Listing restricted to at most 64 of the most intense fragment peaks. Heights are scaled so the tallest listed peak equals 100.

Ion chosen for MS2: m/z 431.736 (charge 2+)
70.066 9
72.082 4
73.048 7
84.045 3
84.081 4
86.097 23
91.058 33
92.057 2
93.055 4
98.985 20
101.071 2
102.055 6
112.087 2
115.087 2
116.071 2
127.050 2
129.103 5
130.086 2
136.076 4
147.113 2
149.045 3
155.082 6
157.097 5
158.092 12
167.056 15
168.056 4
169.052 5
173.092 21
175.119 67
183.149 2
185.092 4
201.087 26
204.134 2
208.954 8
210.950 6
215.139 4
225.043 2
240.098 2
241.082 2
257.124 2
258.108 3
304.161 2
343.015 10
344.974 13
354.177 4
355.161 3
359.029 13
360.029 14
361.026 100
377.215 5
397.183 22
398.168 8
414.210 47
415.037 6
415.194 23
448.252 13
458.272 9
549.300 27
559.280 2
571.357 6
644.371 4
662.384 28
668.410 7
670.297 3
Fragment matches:
* 175.12 = y1 +R
* 377.22 = y3 +TT
* 448.25 = y4 +A
* 549.30 = y5 +T
* 662.38 = y6 +L
* 201.09 = b2 +AE
* 158.09 = y1-NH3
* 644.37 = y6-H2O
* 173.09 = a2
* 84.05 = imm. E-H2O
* 86.10 = imm. L/I
* 102.06 = imm. E
* 112.09 = imm. R-NH3
Shortlist:
  AELTATTR [99%]
Modified residues: none
Calculated monoisotopic mass: 861.4556 Da
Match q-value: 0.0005
Order not shown by the fragments: A1-E2

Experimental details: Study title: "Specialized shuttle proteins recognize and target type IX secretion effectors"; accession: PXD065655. The sample was sourced from Flavobacterium johnsoniae. The sample: strain: CJ1827 (streptomycin-resistant derivative of ATCC 17061); material: cell lysate; medium: Casitone Yeast Extract (CYE); extract: anti-GFP co-immunoprecipitation after DSSO cross-linking. Proteins were digested with trypsin. The instrument used was Q Exactive Plus. Fragment peaks have been charge-reduced to 1+ wherever their charge could be determined.